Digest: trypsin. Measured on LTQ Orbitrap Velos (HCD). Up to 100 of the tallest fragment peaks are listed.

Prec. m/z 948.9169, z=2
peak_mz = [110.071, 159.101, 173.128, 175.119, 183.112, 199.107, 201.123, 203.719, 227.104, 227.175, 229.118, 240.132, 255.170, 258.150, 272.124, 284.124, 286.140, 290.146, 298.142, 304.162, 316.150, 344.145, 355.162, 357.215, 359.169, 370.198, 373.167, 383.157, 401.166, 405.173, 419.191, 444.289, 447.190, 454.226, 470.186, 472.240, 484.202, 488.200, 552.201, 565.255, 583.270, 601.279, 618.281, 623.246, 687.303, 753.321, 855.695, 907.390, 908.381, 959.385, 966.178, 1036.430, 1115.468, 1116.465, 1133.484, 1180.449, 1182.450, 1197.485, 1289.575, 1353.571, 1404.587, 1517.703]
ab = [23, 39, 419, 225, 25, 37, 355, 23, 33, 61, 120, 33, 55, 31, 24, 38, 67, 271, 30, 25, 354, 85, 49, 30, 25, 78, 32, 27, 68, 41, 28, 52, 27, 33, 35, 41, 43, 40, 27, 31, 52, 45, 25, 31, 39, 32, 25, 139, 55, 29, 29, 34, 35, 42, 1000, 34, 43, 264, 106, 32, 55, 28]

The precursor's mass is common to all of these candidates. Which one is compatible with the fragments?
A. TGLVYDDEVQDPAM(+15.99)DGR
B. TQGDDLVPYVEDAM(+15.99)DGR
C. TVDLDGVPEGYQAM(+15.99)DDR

Candidate C, TVDLDGVPEGYQAM(+15.99)DDR.

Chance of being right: 0.99
Fragment ions:
1133.484 → y10-CH4SO
173.128 → a2
201.123 → b2
316.150 → b3
290.146 → y2
1197.485 → y10
175.119 → y1
907.390 → y8-CH4SO
229.118 → int. DL
1289.575 → y12-CH4SO
344.145 → int. DLD
401.166 → int. DLDG
286.140 → int. LDG
583.270 → b6-H2O
601.279 → b6
405.173 → y3
687.303 → y6-CH4SO
284.124 → int. PEG
199.107 → int. PE-CO
1180.449 → y10-NH3
1036.430 → y9-CH4SO
227.104 → int. PE
1353.571 → y12
623.246 → y5
298.142 → b3-H2O
447.190 → int. PEGY
183.112 → b2-H2O
272.124 → int. DGV